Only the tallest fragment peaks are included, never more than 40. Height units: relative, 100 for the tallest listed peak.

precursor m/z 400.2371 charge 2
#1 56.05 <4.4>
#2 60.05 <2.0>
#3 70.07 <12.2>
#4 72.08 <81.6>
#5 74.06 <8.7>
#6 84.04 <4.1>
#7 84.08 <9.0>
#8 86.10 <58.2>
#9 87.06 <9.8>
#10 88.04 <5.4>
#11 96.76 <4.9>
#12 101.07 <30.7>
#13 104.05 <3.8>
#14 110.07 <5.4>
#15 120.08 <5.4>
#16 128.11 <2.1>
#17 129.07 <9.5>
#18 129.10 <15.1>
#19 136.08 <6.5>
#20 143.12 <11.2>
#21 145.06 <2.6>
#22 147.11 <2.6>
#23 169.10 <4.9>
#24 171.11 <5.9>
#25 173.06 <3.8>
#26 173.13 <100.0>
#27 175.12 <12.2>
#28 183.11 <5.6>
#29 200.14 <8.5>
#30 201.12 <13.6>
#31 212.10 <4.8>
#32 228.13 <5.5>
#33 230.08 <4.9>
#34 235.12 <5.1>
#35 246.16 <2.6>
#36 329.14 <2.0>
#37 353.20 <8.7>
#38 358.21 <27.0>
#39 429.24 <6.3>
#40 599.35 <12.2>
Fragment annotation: 147.11: y1, 358.21: y3, 429.24: y4, 599.35: y6, 201.12: b2, 129.10: y1-H2O, 183.11: b2-H2O, 74.06: a1, 173.13: a2, 143.12: int. GI-CO, 169.10: int. AP, 171.11: int. GI, 212.10: int. PN, 70.07: Imm-P, 72.08: Imm-V, 84.08: Imm-K-NH3, 86.10: Imm-L/I, 87.06: Imm-N
Assignment: TVGIAPNK (prob. 95%)
Formula: C35H62N10O11
Mass error: -0.4 ppm
Matched intensity: 73%
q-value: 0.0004
Measured neutral mass: 798.460 Da
Order not shown by the fragments: T1-V2, G3-I4, P6-N7

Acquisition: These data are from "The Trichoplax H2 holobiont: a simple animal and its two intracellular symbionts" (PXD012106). The sample analysed here came from Trichoplax sp. H2. The sample: material: whole animals. The digest was prepared with trypsin. These are HCD spectra acquired on Q Exactive.